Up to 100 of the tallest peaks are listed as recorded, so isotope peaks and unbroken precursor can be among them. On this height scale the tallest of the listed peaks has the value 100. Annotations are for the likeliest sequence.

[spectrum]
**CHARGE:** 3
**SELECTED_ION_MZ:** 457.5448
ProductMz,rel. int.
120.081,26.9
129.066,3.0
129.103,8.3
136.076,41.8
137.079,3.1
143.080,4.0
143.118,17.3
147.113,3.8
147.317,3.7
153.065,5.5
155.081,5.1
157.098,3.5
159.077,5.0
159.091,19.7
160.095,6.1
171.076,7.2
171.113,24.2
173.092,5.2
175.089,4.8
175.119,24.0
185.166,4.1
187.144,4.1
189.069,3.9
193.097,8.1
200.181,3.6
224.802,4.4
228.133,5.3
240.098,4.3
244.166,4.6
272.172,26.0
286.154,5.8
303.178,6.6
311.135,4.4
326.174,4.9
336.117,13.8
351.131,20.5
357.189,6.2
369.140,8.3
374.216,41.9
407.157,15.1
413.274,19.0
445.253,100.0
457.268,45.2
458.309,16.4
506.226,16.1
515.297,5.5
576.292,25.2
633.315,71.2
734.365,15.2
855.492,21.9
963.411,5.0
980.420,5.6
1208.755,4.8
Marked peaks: 175.119 y1, 303.178 y2, 374.216 y3, 445.253 y4, 576.292 y5, 633.315 y6, 734.365 y7, 980.420 y9, 171.113 b2, 228.133 b3, 506.226 b5, 286.154 y2-NH3, 357.189 y3-NH3, 963.411 y9-NH3, 143.118 a2, 129.066 internal AG, 143.080 internal AA, 159.077 internal TG, 189.069 internal GM, 336.117 internal GYD, 407.157 internal AGYD, 136.076 imm(Y), 137.079 imm(Y) M+1
Putative peptide: VAGYDMTGMAAQR
ID confidence: 0.99
Modified residues: none
Formula: C56H91N17O19S2
Theoretical neutral mass: 1369.6119 Da
Mass error: +0.5 ppm
Explained intensity: 60%
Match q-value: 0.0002
Source protein: Sterol carrier protein 2 (LOC113497353, A0A7E5VWG5)
Protein positions: 264-276
Neutral mass: 1369.613 Da

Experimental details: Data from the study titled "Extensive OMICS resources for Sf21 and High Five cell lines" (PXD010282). Species listed for the study: Spodoptera frugiperda and Trichoplusia ni. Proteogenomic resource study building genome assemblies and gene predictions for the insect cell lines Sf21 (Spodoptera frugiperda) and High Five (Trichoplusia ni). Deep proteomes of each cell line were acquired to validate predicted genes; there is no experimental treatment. Recorded for this sample: strain: High Five; material: cells; extract: tryptic peptides, high pH reversed-phase prefractionated; method: MaxQuant Andromeda peak list, HCD FTMS. The digestion used trypsin. Where isotope peaks gave a fragment's charge, it was converted to its singly charged m/z.